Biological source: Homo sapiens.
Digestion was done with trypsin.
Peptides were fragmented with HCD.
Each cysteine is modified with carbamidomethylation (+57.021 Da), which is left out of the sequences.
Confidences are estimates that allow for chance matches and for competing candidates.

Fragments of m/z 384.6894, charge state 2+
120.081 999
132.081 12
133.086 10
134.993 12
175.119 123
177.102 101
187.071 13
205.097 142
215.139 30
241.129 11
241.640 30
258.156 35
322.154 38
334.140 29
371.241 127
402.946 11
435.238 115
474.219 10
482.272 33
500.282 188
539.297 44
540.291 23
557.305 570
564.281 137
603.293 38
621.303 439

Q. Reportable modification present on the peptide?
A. Modified: yes (oxidation on M5).

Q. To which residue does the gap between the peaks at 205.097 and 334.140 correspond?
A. A residue mass of 129.043, that of glutamate (E), matches the observed gap of 129.043.

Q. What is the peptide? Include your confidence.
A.
1) FGELM(ox)R [very strong]

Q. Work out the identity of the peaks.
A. 175.119 -> y1 | 322.154 -> y2 | 435.238 -> y3 | 564.281 -> y4 | 621.303 -> y5 | 205.097 -> b2 | 334.140 -> b3 | 258.156 -> y2-CH4SO | 371.241 -> y3-CH4SO | 500.282 -> y4-CH4SO | 557.305 -> y5-CH4SO | 603.293 -> y5-H2O | 177.102 -> a2 | 187.071 -> internal GE | 120.081 -> imm(F)

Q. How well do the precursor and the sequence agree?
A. The error is +0.8 ppm relative to the theoretical m/z of 384.6891.

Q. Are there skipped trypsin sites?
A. No missed cleavages.